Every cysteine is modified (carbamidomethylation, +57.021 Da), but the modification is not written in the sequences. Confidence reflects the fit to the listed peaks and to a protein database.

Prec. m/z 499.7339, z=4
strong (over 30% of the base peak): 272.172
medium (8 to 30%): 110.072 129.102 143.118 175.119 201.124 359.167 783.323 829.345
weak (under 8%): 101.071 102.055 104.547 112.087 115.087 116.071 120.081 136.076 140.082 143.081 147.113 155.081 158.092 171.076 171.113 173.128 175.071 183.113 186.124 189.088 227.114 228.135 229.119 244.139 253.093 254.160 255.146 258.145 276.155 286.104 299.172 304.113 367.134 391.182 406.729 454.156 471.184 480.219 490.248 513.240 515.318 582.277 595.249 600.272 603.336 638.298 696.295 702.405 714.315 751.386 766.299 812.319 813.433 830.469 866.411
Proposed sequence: DSRPGSNDLSTDLNHDPR, high
Calculated mass: 1994.9042 Da
Share of listed intensity explained: 67%
Bonds covered: 10 of 17
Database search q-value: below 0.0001
Source protein: Aspartate carbamoyltransferase (pyrB_1, A0ABR4RD14)
Measured neutral mass: 1994.906 Da
Stretches of unproven order: D1-R3, P4-G5, L9-T11, N14-D16
What each peak is:
- 110.072: imm. H
- 112.087: imm. R-NH3
- 155.081: internal-PG
- 158.092: y1-NH3
- 171.076: internal-ST-H2O
- 173.128: internal-LS-CO
- 175.071: a2
- 175.119: y1
- 183.113: internal-LS-H2O
- 189.088: internal-ST
- 201.124: internal-LS
- 228.135: internal-LN
- 229.119: internal-DL
- 244.139: internal-SR
- 253.093: internal-HD
- 254.160: y2-H2O
- 255.146: y2-NH3
- 272.172: y2
- 286.104: internal-STD-H2O
- 304.113: internal-STD
- 359.167: b3
- 367.134: internal-NHD
- 471.184: internal-PGSND
- 480.219: internal-DLNH
- 513.240: b5
- 600.272: b6
- 638.298: y5
- 714.315: b7
- 751.386: y6
- 812.319: b8-NH3
- 829.345: b8
- 866.411: y7

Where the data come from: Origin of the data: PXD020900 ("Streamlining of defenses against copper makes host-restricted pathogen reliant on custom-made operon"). Sample species: Bordetella bronchiseptica. Conditions of this sample: material: cells; medium: Stainer-Scholte medium. The protease used was trypsin. MS instrument: Q Exactive.